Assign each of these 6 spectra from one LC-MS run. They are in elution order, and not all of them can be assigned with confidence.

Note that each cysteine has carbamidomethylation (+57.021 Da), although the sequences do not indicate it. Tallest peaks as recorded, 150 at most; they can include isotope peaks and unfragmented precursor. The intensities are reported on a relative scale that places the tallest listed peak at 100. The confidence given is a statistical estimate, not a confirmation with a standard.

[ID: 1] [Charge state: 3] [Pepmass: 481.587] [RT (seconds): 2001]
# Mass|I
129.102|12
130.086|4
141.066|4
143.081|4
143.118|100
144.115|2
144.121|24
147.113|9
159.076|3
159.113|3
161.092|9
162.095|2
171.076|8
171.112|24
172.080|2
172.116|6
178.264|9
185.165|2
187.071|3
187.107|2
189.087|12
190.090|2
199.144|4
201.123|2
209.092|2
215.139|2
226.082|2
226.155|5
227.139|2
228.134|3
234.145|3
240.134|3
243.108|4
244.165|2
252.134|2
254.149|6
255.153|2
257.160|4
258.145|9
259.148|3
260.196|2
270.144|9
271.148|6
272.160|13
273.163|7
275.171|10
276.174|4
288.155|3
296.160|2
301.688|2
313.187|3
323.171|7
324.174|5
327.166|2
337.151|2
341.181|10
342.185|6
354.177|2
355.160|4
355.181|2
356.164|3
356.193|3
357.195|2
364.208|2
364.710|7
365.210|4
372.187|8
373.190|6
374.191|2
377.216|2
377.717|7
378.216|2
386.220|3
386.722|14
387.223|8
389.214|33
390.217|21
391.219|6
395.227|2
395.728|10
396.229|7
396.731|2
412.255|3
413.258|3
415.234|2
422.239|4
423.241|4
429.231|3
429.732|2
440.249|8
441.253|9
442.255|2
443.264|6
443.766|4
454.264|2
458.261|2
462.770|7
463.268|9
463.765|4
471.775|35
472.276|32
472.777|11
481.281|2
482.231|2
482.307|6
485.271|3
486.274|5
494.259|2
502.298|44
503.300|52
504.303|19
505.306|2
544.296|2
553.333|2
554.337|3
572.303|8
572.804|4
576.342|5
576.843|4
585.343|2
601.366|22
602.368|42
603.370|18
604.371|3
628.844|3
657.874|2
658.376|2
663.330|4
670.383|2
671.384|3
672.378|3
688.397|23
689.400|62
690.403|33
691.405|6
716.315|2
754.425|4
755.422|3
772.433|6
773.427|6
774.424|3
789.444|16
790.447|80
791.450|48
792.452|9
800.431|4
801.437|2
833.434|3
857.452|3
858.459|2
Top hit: no reliable match

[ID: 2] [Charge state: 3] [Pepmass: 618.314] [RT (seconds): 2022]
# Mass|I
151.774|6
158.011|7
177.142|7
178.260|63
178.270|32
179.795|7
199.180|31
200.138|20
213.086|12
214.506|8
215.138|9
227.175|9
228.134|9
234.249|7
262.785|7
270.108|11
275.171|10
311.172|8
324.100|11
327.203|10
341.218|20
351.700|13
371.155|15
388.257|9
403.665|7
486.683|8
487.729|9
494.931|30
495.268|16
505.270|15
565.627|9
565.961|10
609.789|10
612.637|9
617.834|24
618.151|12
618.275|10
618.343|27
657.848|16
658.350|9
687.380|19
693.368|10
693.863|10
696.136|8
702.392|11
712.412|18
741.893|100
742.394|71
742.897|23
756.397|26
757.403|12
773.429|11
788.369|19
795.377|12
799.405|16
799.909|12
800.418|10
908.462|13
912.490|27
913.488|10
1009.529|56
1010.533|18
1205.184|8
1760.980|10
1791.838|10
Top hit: TGPDPASAPGRGSYGPPVR[+14.0157]
Conf.: doubtful
Alternative assignments: TGPDPASAPGR[+14.0157]GSYGPPVR (doubtful)
Fragment annotation, taking the likeliest candidate: 228.134 a3, 270.108 internal-GPD, 351.700 y6²⁺, 371.155 b4, 565.627 y17³⁺, 565.961 y17³⁺ 13C, 612.637 precursor-NH3³⁺, 657.848 y13²⁺, 658.350 y13²⁺ 13C, 693.368 y14²⁺, 702.392 y6, 741.893 y15²⁺, 742.394 y15²⁺ 13C, 742.897 y15²⁺ 13C2, 799.405 y16²⁺, 799.909 y16²⁺ 13C, 800.418 y16²⁺ 13C2

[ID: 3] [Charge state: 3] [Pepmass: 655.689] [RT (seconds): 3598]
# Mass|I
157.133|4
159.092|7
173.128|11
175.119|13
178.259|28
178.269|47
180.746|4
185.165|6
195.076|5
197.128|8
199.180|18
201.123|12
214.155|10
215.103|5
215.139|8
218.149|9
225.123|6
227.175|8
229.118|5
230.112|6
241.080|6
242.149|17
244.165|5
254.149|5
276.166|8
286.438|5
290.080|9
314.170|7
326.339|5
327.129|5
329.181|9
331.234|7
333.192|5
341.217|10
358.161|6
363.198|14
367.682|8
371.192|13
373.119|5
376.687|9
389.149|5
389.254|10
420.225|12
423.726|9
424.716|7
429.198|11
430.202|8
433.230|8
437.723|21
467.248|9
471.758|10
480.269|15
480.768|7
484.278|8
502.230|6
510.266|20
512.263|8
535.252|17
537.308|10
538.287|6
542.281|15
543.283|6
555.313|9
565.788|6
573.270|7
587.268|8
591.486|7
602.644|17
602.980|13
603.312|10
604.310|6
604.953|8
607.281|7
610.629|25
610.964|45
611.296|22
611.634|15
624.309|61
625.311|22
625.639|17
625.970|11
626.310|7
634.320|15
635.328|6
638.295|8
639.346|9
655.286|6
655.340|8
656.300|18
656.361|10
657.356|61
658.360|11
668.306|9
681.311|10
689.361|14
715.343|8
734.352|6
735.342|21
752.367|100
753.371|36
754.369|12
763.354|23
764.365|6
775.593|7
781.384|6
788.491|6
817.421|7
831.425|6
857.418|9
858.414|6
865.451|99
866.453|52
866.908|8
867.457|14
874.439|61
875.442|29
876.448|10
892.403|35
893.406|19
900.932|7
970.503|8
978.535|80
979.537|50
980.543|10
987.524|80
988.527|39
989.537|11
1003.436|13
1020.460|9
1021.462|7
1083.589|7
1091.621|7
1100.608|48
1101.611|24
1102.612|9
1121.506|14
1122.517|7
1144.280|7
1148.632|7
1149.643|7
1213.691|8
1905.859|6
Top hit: KLFN[+0.9840]GQQGIIIQNFSTR
Conf.: fairly confident
Fragment annotation: 175.119 y1, 199.180 internal-II-CO, 214.155 internal-IQ-CO, 227.175 internal-II, 242.149 internal-IQ, 276.166 y2, 363.198 y3, 367.682 y6-H2O²⁺, 376.687 y6²⁺, 389.254 b3, 424.716 y7-NH3²⁺, 433.230 y7²⁺, 437.723 b8²⁺, 510.266 y4, 537.308 y9-H2O²⁺, 607.281 y5-NH3, 624.309 y5, 625.311 y5 13C, 626.310 y5 13C2, 689.361 b6, 734.352 y6-H2O, 735.342 y6-NH3, 752.367 y6, 753.371 y6 13C, 754.369 y6 13C2, 817.421 b7, 857.418 b8-NH3, 865.451 y7, 866.453 y7 13C, 867.457 y7 13C2, 874.439 b8, 875.442 b8 13C, 876.448 b8 13C2, 970.503 b9-NH3, 978.535 y8, 979.537 y8 13C, 980.543 y8 13C2, 987.524 b9, 988.527 b9 13C, 989.537 b9 13C2, 1083.589 b10-NH3, 1091.621 y9, 1100.608 b10, 1101.611 b10 13C, 1102.612 b10 13C2, 1148.632 y10, 1149.643 y10 13C, 1213.691 b11

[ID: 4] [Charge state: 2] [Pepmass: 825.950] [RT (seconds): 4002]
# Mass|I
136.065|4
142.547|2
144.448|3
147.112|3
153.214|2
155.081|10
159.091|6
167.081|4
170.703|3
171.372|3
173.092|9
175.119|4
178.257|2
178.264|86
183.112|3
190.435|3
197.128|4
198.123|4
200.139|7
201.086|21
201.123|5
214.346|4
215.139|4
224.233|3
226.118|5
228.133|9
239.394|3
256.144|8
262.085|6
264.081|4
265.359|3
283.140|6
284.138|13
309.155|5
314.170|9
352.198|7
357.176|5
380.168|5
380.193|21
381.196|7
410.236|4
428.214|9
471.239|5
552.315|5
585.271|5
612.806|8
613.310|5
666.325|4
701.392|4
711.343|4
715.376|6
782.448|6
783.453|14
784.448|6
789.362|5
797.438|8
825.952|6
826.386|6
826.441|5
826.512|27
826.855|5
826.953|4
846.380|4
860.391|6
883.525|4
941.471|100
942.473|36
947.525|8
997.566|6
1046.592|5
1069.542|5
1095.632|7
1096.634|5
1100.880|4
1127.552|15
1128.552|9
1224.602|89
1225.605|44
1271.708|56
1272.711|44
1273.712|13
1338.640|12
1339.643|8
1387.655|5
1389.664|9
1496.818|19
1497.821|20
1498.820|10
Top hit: GPPGAPGAVFVLGGEGLR
Conf.: fairly confident
Fragment annotation: 155.081 b2, 175.119 y1, 309.155 b4, 352.198 a5, 380.193 b5, 381.196 b5 13C, 701.392 y7, 782.448 y8-H2O, 797.438 y17²⁺, 825.952 precursor²⁺, 947.525 y9, 1046.592 y10, 1271.708 y13, 1272.711 y13 13C, 1273.712 y13 13C2, 1496.818 y16, 1497.821 y16 13C, 1498.820 y16 13C2

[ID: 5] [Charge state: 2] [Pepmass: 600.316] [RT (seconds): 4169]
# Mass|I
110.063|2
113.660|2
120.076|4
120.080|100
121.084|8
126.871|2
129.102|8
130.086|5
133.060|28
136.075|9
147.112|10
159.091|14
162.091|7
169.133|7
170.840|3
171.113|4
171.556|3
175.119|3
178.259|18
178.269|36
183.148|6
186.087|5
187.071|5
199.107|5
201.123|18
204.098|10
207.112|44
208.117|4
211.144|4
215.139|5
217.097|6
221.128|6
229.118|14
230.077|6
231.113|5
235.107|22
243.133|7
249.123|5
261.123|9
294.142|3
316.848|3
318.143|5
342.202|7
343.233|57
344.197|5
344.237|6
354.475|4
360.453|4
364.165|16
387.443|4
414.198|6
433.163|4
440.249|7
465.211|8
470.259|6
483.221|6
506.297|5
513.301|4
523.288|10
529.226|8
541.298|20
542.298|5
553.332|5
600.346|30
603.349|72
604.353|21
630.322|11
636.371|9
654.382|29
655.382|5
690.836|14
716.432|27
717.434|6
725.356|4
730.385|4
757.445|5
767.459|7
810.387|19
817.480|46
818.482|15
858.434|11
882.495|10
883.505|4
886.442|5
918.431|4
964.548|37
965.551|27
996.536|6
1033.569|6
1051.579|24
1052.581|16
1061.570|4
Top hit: TPSALAILDNAN
Conf.: confident
Fragment annotation: 133.060 y1, 171.113 a2, 186.087 y2-H2O, 187.071 y2-NH3, 199.107 b2, 204.098 y2, 318.143 y3, 433.163 y4, 470.259 b5, 513.301 a6, 523.288 b6-H2O, 529.226 y5-NH3, 541.298 b6, 542.298 b6 13C, 636.371 b7-H2O, 654.382 b7, 655.382 b7 13C, 767.459 b8, 882.495 b9, 883.505 b9 13C, 996.536 b10

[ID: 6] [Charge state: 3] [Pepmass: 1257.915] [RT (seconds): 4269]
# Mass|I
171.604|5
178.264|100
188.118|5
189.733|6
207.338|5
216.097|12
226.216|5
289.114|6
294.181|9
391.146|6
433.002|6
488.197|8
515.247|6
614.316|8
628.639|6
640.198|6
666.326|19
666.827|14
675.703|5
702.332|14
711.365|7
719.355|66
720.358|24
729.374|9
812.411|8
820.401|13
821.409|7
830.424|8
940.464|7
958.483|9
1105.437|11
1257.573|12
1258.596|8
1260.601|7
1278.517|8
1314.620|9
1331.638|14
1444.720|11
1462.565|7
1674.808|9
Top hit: SPAGTTTLTQSSQALTETPTSSDWQSTDATPTLTNSS selected as M+1
Conf.: fairly confident
Fragment annotation: 216.097 internal-QS, 289.114 y3-H2O, 391.146 y4-NH3, 488.197 internal-PTSSD, 515.247 b6, 614.316 internal-PTLTNS, 702.332 y7-NH3, 711.365 b8-H2O, 719.355 y7, 720.358 y7 13C, 729.374 b8, 812.411 b9-H2O, 820.401 y8, 821.409 y8 13C, 830.424 b9, 940.464 b10-H2O, 958.483 b10, 1257.573 precursor³⁺, 1260.601 b13, 1314.620 b14-NH3, 1331.638 b14, 1444.720 b15, 1674.808 b17

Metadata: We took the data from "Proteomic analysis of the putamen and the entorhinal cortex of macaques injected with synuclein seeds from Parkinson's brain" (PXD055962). Putamen and entorhinal cortex patches lysed in RIPA; 5 µg protein short SDS-PAGE, in-gel trypsin digestion, peptide extraction; label-free LC-MS/MS on Orbitrap Fusion Lumos. Sample conditions: organism: Papio (baboon). For digestion, trypsin was used. Instrument: Orbitrap Fusion Lumos (fragmentation by HCD).